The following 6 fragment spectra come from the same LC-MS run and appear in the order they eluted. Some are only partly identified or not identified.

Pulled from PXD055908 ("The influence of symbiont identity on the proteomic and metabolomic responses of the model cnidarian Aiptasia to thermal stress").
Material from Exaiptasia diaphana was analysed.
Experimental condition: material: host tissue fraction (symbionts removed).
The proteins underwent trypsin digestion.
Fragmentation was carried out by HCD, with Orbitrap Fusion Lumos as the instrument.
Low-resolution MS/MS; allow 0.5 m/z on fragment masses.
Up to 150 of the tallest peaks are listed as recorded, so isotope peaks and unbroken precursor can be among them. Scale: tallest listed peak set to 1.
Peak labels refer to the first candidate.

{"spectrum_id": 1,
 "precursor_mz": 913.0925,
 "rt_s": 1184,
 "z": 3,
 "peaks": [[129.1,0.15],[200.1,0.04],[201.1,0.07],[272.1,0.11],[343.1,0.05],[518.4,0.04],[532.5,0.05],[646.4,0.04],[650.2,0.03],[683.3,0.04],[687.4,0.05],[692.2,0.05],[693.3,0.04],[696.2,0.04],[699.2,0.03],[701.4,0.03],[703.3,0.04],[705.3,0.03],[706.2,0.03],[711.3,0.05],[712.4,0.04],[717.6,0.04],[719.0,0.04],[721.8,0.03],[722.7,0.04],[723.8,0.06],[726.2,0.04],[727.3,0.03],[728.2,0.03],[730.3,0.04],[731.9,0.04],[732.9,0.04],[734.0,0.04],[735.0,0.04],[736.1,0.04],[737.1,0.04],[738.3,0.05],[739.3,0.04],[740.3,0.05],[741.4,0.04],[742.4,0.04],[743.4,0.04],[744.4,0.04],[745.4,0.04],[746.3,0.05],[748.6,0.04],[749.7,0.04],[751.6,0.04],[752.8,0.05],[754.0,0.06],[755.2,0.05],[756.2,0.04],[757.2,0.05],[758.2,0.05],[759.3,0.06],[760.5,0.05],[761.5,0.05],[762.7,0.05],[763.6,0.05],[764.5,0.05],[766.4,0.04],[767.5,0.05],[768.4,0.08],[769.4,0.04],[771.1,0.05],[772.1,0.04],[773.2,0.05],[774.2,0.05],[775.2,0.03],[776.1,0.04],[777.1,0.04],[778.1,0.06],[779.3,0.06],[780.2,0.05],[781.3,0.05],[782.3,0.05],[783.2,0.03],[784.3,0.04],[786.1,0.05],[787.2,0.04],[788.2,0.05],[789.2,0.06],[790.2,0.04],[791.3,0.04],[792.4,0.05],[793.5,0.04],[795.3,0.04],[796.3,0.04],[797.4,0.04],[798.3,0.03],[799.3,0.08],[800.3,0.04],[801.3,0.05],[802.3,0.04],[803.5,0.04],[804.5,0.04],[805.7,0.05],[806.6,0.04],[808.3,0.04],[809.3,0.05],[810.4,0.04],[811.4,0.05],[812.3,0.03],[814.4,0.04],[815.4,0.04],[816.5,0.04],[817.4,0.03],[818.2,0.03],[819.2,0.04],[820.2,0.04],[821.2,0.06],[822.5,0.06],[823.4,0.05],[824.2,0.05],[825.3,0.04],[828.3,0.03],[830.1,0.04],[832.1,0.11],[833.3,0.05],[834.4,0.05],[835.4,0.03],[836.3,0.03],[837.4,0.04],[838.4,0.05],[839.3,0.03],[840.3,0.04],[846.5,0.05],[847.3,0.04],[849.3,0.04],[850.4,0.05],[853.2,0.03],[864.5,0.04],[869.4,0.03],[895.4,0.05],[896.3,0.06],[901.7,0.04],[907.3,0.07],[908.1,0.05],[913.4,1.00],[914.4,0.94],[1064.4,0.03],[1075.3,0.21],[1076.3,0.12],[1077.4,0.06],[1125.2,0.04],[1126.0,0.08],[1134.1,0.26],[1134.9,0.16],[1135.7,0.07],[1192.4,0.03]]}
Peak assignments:
y10+	1075.3
y13++ +ENK	723.8
y20++	1134.1
y21+++ +K	799.3
b2+ +AE	201.1
b3+ +A	272.1
b4+ +A	343.1
b7+ +KPD	683.3
b12++	646.4
b15++ +ENK	832.1
y1-H2O+	129.1
y10+ iso1	1076.3
Call: AEAAKPDENHVEENKPAEESQSAEK (0.60)

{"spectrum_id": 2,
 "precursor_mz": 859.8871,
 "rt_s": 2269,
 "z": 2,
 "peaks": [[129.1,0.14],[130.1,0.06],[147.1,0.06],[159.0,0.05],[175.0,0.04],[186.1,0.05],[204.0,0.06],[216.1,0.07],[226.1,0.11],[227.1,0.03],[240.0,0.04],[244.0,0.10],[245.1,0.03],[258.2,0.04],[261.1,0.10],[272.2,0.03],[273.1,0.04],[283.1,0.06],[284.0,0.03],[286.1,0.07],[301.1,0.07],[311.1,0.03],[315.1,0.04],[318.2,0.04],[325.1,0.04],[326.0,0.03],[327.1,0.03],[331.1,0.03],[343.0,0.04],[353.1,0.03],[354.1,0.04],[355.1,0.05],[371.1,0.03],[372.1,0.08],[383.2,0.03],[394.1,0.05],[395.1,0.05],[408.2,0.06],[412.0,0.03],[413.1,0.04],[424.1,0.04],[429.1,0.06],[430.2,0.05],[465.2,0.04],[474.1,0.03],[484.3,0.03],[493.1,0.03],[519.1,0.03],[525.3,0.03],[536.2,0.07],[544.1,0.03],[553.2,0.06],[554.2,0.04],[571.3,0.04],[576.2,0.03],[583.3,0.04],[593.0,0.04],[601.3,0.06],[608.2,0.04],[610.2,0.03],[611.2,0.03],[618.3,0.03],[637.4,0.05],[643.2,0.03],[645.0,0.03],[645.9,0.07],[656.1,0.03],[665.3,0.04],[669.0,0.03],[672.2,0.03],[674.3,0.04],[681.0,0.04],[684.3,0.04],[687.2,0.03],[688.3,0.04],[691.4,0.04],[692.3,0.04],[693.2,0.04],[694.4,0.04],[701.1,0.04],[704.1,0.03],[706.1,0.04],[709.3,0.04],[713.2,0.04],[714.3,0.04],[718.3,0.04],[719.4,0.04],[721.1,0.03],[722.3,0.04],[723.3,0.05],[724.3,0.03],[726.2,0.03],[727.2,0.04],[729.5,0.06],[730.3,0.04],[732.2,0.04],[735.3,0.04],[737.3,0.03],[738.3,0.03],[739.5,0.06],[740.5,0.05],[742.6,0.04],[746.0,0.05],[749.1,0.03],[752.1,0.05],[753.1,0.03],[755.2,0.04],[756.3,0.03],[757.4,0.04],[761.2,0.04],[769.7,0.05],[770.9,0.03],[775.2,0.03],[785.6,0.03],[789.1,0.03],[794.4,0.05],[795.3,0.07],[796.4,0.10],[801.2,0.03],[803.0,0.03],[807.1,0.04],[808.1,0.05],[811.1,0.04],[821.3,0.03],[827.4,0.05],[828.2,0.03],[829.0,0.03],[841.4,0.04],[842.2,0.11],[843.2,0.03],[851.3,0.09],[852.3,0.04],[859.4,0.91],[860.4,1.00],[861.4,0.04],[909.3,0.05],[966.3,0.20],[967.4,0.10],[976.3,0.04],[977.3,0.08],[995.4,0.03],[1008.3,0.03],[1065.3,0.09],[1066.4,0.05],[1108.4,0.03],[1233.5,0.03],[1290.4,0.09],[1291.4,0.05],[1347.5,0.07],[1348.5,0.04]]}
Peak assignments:
y1+ +K	147.1
y2+ +N	261.1
y3+ +F	408.2
y4+ +Q	536.2
y5+ +E	665.3
y7+ +DE[Carbamidomethyl]	966.3
y8+ +V	1065.3
y10+ +PQ	1290.4
y10++	645.9
y11+ +G	1347.5
y11++	674.3
b2+ +NE	244.0
b3+ +Q	372.1
b4+ +G	429.1
y1-H2O+	129.1
b2-H2O+	226.1
b3-H2O+	354.1
b3-NH3+	355.1
b4-NH3+	412.0
a2+	216.1
y7+ iso1	967.4
y8+ iso1	1066.4
y10+ iso1	1291.4
y11+ iso1	1348.5
Call: NEQGPQVDE[Carbamidomethyl]EQFNK (0.30) or NEQGPQVDEE[Carbamidomethyl]QFNK (0.25) or NEQGPQVD[Carbamidomethyl]EEQFNK (0.15)
The peaks do not settle the modification site.

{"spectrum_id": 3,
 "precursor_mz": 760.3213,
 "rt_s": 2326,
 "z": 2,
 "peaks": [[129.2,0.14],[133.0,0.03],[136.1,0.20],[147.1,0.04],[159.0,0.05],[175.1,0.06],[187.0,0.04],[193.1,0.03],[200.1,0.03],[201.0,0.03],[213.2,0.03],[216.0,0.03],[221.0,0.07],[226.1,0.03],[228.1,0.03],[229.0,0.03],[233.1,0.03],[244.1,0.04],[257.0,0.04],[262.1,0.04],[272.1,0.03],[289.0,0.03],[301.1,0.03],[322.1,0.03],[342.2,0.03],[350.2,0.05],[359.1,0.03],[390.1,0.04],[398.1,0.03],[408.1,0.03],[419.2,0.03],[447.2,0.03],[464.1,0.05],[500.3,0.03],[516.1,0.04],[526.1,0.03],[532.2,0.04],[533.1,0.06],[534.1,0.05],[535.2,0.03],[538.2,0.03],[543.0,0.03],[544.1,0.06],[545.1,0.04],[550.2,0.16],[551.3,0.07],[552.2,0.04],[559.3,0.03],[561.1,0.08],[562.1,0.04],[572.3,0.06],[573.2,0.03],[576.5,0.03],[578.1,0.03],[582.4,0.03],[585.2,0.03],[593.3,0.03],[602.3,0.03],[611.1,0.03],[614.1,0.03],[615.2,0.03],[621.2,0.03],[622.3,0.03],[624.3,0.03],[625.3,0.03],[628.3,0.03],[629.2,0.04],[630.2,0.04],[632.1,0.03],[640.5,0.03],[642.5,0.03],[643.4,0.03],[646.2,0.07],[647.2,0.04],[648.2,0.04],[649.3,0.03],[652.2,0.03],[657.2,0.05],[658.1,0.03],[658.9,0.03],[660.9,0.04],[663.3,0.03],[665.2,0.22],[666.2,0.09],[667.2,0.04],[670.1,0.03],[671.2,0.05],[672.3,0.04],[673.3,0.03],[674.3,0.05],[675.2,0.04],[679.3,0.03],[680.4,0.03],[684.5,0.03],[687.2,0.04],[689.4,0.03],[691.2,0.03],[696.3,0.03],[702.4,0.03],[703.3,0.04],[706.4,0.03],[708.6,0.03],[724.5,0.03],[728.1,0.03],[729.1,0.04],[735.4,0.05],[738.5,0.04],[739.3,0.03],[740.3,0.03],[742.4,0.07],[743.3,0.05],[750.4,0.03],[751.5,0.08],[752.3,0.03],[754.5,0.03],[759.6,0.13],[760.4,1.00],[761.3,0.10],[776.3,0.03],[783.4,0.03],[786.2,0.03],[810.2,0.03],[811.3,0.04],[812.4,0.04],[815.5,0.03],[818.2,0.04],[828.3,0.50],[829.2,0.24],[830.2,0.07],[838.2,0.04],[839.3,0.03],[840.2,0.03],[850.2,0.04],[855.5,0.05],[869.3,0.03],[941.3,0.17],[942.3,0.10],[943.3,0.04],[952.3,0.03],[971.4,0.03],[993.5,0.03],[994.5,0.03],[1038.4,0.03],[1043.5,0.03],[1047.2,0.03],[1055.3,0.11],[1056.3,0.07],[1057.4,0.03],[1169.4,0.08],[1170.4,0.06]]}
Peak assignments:
y1+ +R	175.1
y2+ +N	289.0
y3+ +T	390.1
y4+ +C[Carbamidomethyl]	550.2
y5+ +D	665.2
y6+ +Y	828.3
y7+ +L	941.3
y8+ +N	1055.3
y9+ +N	1169.4
b2+ +YG	221.0
b3+ +E	350.2
b4+ +N	464.1
b5+ +N	578.1
b6+ +L	691.2
y4-H2O+	532.2
y4-NH3+	533.1
y5-NH3+	648.2
y6-H2O+	810.2
y6-NH3+	811.3
b5-NH3+	561.1
b6-NH3+	674.3
b8-NH3+	952.3
a2+	193.1
a3+	322.1
y4+ iso1	551.3
b5-NH3+ iso1	562.1
y5+ iso1	666.2
y6+ iso1	829.2
y7+ iso1	942.3
y8+ iso1	1056.3
y9+ iso1	1170.4
Call: YGENNLYDC[Carbamidomethyl]TNR selected as M+1 (0.99)
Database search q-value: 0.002

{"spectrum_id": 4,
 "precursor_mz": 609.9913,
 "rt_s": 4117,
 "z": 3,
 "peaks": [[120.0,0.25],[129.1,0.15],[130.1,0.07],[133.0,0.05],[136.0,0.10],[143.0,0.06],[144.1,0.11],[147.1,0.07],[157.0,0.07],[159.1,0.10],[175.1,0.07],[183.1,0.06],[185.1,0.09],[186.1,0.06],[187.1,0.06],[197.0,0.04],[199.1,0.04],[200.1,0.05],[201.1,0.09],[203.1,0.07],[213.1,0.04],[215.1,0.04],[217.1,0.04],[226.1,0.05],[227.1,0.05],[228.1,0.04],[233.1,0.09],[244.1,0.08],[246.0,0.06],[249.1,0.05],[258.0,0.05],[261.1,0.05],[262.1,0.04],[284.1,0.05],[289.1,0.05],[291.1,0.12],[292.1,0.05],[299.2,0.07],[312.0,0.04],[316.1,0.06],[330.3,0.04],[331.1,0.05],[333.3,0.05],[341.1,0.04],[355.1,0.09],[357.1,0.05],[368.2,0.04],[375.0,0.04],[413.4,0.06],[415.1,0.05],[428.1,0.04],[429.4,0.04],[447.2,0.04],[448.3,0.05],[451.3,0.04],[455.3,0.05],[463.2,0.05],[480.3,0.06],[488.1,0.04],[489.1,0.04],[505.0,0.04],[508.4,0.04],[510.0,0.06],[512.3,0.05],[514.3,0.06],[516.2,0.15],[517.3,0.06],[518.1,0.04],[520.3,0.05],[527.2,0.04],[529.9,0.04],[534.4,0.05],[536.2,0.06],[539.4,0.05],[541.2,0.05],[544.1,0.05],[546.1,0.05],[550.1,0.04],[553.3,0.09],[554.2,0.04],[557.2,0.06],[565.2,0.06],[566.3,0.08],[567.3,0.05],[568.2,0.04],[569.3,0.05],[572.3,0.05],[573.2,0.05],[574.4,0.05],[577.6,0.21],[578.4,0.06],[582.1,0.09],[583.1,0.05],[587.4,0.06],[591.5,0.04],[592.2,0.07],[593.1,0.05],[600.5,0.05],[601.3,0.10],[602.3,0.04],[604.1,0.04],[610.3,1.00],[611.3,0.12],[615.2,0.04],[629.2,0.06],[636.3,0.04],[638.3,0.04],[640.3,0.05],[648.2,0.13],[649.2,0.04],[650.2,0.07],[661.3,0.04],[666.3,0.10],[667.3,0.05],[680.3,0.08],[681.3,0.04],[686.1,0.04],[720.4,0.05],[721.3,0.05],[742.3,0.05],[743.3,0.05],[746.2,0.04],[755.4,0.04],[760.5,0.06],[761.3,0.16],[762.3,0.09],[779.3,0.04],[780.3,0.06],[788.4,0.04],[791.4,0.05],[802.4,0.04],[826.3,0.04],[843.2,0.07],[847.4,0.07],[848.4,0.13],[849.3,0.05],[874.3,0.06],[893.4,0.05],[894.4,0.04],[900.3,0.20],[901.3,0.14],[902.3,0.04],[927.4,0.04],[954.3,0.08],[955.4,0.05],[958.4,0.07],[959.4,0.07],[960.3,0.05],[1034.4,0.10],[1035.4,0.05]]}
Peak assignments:
y1+ +K	147.1
y3+ +E[Carbamidomethyl]D	448.3
y5+ +AE	648.2
y6+ +I	761.3
y7+ +I	874.3
y9++ +C[Carbamidomethyl]Q	582.1
b3+ +KLD	357.1
b5+ +PV	553.3
b6+ +I	666.3
b7+ +C[Carbamidomethyl]	826.3
b8+ +Q	954.3
b9++ +I	534.4
y1-H2O+	129.1
y5+ iso1	649.2
b6+ iso1	667.3
y6+ iso1	762.3
b8+ iso1	955.4
Call: KLDPVIC[Carbamidomethyl]QIIAEE[Carbamidomethyl]DK (0.55) or KLDPVIC[Carbamidomethyl]QIIAEED[Carbamidomethyl]K (0.15) or KLDPVIC[Carbamidomethyl]QIIAE[Carbamidomethyl]EDK (0.05)
The peaks do not settle the modification site.

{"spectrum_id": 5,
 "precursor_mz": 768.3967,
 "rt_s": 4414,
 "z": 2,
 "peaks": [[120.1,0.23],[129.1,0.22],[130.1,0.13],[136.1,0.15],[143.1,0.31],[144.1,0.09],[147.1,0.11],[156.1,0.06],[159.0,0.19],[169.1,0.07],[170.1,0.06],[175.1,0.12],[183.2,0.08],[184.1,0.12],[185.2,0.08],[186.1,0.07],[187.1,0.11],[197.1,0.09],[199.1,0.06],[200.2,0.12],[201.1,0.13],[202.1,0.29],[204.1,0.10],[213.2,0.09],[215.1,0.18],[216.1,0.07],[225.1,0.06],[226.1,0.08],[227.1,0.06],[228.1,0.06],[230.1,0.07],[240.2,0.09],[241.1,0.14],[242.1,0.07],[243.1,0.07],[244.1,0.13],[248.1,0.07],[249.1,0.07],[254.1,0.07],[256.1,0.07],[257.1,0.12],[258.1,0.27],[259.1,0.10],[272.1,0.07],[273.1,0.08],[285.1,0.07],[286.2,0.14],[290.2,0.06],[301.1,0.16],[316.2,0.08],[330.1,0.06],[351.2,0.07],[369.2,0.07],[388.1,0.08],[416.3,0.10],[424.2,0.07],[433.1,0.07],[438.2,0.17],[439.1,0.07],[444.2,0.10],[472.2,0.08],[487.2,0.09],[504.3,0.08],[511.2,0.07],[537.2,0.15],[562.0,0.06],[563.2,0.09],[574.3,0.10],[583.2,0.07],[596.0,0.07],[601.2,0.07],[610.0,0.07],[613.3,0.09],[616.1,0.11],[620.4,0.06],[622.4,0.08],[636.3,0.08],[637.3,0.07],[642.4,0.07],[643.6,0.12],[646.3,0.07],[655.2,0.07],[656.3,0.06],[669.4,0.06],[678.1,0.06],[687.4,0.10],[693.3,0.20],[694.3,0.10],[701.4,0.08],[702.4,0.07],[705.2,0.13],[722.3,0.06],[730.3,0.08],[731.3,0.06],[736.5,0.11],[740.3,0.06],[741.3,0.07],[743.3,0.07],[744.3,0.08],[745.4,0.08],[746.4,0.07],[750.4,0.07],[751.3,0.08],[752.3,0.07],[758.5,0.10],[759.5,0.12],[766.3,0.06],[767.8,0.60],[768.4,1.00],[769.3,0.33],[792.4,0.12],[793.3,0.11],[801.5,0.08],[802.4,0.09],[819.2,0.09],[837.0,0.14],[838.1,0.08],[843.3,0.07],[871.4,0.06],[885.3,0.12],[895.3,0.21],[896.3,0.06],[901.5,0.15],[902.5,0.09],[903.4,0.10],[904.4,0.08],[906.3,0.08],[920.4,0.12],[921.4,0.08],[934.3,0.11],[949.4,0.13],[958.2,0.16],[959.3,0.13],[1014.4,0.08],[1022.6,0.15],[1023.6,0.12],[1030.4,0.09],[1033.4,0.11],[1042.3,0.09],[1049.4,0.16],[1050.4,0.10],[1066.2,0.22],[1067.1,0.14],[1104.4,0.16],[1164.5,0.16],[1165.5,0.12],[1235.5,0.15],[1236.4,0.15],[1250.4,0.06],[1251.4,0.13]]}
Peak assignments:
y1+ +K	147.1
y2+ +G	204.1
y3+ +F	351.2
y4+ +S	438.2
y5+ +V	537.2
y6+ +V	636.3
y7+ +G	693.3
y8+ +V	792.4
y9+ +Q	920.4
y10+ +E	1049.4
y11+ +W	1235.5
b2+ +[Carbamidomethyl]-SG	202.1
b3+ +V	301.1
b4+ +W	487.2
b5+ +E	616.1
b6+ +Q	744.3
b7+ +V	843.3
a3+	273.1
precursor-H2O++	759.5
imm(F)	120.1
imm(W)	159.0
y4+ iso1	439.1
y7+ iso1	694.3
y9+ iso1	921.4
y10+ iso1	1050.4
y11+ iso1	1236.4
Call: [Carbamidomethyl]-SGVWEQVGVVSFGK (0.75)

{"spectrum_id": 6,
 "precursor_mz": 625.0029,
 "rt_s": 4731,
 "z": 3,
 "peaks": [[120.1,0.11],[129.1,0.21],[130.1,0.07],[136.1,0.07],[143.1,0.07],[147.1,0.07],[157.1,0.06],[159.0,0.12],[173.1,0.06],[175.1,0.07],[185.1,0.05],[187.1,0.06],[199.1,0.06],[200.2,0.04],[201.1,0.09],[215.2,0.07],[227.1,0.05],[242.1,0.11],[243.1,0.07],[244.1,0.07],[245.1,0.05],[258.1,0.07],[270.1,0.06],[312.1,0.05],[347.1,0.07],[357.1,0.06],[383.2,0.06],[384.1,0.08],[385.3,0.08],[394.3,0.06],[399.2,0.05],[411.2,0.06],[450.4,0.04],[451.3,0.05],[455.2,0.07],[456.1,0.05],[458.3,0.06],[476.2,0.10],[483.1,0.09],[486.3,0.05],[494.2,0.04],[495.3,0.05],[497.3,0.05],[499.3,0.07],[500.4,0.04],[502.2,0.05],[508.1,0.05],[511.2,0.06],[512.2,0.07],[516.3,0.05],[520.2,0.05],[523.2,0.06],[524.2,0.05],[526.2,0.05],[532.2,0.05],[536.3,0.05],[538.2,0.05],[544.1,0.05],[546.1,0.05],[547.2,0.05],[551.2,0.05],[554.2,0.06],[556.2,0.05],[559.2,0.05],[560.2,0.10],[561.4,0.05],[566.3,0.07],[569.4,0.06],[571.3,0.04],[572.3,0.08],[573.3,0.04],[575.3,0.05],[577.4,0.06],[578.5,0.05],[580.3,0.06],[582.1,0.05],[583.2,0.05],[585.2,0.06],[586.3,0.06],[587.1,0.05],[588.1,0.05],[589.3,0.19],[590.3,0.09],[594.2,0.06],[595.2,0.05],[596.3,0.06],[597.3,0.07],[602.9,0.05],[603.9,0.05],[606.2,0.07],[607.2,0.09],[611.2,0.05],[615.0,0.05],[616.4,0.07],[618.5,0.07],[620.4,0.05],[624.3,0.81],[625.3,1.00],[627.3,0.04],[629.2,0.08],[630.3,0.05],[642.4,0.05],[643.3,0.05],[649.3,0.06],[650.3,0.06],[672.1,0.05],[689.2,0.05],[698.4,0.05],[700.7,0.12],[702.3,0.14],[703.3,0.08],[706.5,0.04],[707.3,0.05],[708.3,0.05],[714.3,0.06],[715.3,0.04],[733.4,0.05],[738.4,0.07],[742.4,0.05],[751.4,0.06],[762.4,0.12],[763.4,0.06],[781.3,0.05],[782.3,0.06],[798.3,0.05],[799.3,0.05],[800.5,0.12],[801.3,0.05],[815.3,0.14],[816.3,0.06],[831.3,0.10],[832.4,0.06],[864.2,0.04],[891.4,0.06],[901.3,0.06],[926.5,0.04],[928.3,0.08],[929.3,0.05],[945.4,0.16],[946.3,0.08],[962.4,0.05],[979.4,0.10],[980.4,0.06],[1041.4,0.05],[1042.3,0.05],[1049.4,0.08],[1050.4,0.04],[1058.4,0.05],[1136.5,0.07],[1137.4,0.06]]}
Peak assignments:
y1+ +K	147.1
y3+ +SL	347.1
y4+ +E	476.2
y5+ +L	589.3
y6+ +L	702.3
y7+ +E	831.3
y8+ +N	945.4
b2+ +LK	242.1
b6+	629.2
b7+ +E[Carbamidomethyl]	815.3
b8+ +L	928.3
b9+ +N	1042.3
b10++ +E	586.3
b4-NH3+	383.2
b6-H2O+	611.2
y5+ iso1	590.3
y6+ iso1	703.3
y7+ iso1	832.4
b8+ iso1	929.3
y8+ iso1	946.3
Call: LKGTNDE[Carbamidomethyl]LNELLESLK (0.70) or LKGTND[Carbamidomethyl]ELNELLESLK (0.05)
The peaks do not settle the modification site.